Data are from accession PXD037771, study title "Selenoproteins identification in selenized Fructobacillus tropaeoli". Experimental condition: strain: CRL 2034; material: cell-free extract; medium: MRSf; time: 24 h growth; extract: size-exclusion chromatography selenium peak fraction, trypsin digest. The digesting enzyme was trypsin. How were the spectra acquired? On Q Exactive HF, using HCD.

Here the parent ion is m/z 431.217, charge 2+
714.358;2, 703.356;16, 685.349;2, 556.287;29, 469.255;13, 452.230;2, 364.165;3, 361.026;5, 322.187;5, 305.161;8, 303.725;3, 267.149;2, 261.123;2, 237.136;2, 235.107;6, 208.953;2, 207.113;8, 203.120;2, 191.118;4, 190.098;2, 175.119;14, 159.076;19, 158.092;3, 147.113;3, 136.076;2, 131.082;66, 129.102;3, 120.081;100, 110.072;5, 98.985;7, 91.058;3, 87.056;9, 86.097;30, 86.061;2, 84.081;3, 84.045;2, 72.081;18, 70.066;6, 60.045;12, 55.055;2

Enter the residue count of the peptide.
It has 7 residues.

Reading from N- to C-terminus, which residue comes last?
Arginine (R).

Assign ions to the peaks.
* 175.119 = y1
* 322.187 = y2
* 469.255 = y3
* 556.287 = y4
* 703.356 = y5
* 159.076 = b2
* 158.092 = y1-NH3
* 305.161 = y2-NH3
* 452.230 = y3-NH3
* 685.349 = y5-H2O
* 60.045 = a1
* 131.082 = a2
* 207.113 = FS-CO internal
* 235.107 = FS internal
* 120.081 = immonium F

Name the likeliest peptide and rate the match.
1) SAFSFFR, probability 99%

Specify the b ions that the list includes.
b2.